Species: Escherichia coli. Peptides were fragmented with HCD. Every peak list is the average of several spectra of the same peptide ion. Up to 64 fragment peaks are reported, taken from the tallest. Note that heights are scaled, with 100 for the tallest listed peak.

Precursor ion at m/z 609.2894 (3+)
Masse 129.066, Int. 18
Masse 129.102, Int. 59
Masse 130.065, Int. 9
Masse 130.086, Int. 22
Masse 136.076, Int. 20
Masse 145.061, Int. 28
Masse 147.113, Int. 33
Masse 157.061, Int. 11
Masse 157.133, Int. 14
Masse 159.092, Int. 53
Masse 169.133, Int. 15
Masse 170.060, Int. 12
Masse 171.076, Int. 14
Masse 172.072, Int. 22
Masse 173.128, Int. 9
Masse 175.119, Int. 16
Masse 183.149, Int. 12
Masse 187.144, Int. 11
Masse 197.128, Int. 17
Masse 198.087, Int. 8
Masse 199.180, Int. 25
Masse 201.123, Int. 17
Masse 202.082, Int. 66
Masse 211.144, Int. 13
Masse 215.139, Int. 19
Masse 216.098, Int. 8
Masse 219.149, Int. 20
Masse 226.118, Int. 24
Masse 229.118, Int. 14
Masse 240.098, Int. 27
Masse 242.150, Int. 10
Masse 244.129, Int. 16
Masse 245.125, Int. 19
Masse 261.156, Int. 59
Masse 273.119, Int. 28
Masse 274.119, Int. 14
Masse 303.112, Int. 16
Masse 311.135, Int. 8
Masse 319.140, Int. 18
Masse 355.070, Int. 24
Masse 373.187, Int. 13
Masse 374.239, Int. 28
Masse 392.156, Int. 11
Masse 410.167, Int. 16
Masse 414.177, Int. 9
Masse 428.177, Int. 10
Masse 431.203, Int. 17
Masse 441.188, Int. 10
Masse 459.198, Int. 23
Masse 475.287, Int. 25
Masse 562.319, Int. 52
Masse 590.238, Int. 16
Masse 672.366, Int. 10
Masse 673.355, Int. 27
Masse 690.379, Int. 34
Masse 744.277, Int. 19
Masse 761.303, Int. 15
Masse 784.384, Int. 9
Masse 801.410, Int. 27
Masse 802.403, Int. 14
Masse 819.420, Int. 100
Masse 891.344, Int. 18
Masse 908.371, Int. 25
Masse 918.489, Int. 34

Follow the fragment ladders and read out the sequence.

The neutral mass of the precursor (m/z 609.2894, 3+) is 1824.846 Da.

y-ion ladder, read starting at the C-terminus, from H2O plus a proton (19.018):
y1 147.113: +128.095 = K
y2 261.156: +114.043 = N
y3 374.239: +113.083 = L/I
y4 475.287: +101.048 = T
y5 562.319: +87.032 = S
y6 690.379: +128.060 = Q
y7 819.420: +129.041 = E
y8 918.489: +99.069 = V
From the final y ion to the whole peptide (MH+): 907.36 = a gap of unknown composition

Starting from a proton (1.007), the b series reads from the N-terminus:
b2 145.061: +144.054 = a gap that could be G + S
b3 202.082: +57.021 = G
b4 273.119: +71.037 = A
b5 459.198: +186.079 = W
b6 590.238: +131.040 = M
b8 761.303: +171.065 = a gap that could be G + N
b9 908.371: +147.068 = F

Together the steps give {144.054}GAWM{171.065}FVEQSTLNK, with each open stretch written as its mass. Any L could be I.

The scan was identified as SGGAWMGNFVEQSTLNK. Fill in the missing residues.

144.054: SG, 144.053 by calculation
171.065: GN, 171.064 by calculation
Calculated mass 1824.846 Da; observed 1824.846 Da.

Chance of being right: 0.99
Interpreted peaks: internal GA at 129.066 | y1-H2O at 129.102 | y1-NH3 at 130.086 | b2 at 145.061 | y1 at 147.113 | imm(W) at 159.092 | internal GN at 172.072 | internal TL-CO at 187.144 | internal TL-H2O at 197.128 | internal QS-H2O at 198.087 | internal VE-CO at 201.123 | b3 at 202.082 | internal TL at 215.139 | internal QS at 216.098 | internal VE at 229.118 | y2-NH3 at 244.129 | a4 at 245.125 | y2 at 261.156 | b4 at 273.119 | internal MGN at 303.112 | internal GNF at 319.140 | y3 at 374.239 | a5 at 431.203 | b5-H2O at 441.188 | b5 at 459.198 | y4 at 475.287 | y5 at 562.319 | b6 at 590.238 | y6-H2O at 672.366 | y6-NH3 at 673.355 | y6 at 690.379 | b8-NH3 at 744.277 | b8 at 761.303 | y7-H2O at 801.410 | y7-H2O+i at 802.403 | y7 at 819.420 | b9-NH3 at 891.344 | b9 at 908.371 | y8 at 918.489